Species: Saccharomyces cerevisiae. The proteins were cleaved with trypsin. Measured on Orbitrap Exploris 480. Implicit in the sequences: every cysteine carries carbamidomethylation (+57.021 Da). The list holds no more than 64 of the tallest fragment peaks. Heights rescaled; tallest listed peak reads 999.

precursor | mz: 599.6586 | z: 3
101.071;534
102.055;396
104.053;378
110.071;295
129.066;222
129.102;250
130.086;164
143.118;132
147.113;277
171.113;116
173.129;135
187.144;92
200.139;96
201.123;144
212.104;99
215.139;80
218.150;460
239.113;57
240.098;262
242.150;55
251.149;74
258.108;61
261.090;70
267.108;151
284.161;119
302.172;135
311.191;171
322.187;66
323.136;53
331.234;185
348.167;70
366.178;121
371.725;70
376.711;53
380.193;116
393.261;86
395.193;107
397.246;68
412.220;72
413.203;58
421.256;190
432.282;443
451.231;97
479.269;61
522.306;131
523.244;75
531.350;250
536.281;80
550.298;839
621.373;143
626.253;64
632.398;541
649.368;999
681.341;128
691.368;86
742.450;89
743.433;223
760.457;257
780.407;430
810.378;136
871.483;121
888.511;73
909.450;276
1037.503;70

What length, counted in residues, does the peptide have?
It contains 16 residues.

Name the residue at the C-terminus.
K, lysine.

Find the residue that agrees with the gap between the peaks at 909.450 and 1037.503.
The distance between the peaks is 128.053, which fits the residue mass of glutamine (Q), 128.059.

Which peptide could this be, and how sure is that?
VAIHEVMEQQTVTIAK
Estimated confidence: very high, 99%
Runners-up: -

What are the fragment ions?
y_1 (147.113) | y_2 (218.150) | y_3 (331.234) | y_4 (432.282) | y_5 (531.350) | y_6 (632.398) | y_7 (760.457) | y_8 (888.511) | b_2 (171.113) | b_4 (421.256) | b_5 (550.298) | b_6 (649.368) | b_7 (780.407) | b_8 (909.450) | b_9 (1037.503) | y_1-H2O (129.102) | y_1-NH3 (130.086) | y_2-H2O (200.139) | y_2-NH3 (201.123) | y_7-H2O (742.450) | y_7-NH3 (743.433) | y_7-H2O++ (371.725) | y_8-NH3 (871.483) | a_2 (143.118) | a_4 (393.261) | a_5 (522.306) | a_6 (621.373) | internal TI-CO (187.144) | internal TI (215.139) | internal HE-CO (239.113) | internal EQ-H2O (240.098) | internal IH (251.149) | internal EQ (258.108) | internal ME (261.090) | internal HE (267.108) | internal TVT-H2O (284.161) | internal TVT (302.172) | internal AIH (322.187) | internal HEV-H2O (348.167) | internal HEV (366.178) | internal IHE (380.193) | internal AIHE (451.231) | immonium Q (101.071) | immonium E (102.055) | immonium M (104.053) | immonium H (110.071)